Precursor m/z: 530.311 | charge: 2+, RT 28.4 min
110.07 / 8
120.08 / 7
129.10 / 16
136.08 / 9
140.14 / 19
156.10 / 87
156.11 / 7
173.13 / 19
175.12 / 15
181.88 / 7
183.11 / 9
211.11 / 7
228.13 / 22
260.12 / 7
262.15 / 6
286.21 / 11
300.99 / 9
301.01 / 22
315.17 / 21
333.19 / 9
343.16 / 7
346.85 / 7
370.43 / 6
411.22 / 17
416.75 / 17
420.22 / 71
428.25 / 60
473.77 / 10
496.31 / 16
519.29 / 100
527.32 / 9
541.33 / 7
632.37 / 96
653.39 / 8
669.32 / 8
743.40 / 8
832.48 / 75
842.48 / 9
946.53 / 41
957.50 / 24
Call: INK(+72.02)LVSASR
Confidence: strong
Modified residues: lactylation on K3
Matched intensity: 64%
Bond coverage: 8 of 8
Stretches of unproven order: none
Fragment matches:
110.07 / 8 unassigned
120.08 / 7 unassigned
129.10 / 16 unassigned
136.08 / 9 unassigned
140.14 / 19 unassigned
156.10 / 87 unassigned
156.11 / 7 unassigned
173.13 / 19 unassigned
175.12 / 15 y1
181.88 / 7 unassigned
183.11 / 9 unassigned
211.11 / 7 b2-17
228.13 / 22 b2
260.12 / 7 unassigned
262.15 / 6 y2
286.21 / 11 unassigned
300.99 / 9 unassigned
301.01 / 22 unassigned
315.17 / 21 int NK(+72.02)
333.19 / 9 y3
343.16 / 7 unassigned
346.85 / 7 unassigned
370.43 / 6 unassigned
411.22 / 17 b3-17
416.75 / 17 y7^2
420.22 / 71 y4
428.25 / 60 b3
473.77 / 10 y8^2
496.31 / 16 unassigned
519.29 / 100 y5
527.32 / 9 int NK(+72.02)LV
541.33 / 7 b4
632.37 / 96 y6
653.39 / 8 unassigned
669.32 / 8 unassigned
743.40 / 8 unassigned
832.48 / 75 y7
842.48 / 9 unassigned
946.53 / 41 y8
957.50 / 24 unassigned

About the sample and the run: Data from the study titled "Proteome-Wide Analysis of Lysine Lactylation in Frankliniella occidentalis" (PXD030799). Sample source (organism): Frankliniella sp. BIOUG14947-G11. The sample: material: whole insect; extract: anti-lactyllysine immunoaffinity enrichment. Digestion: trypsin. Acquired on Q Exactive HF with HCD.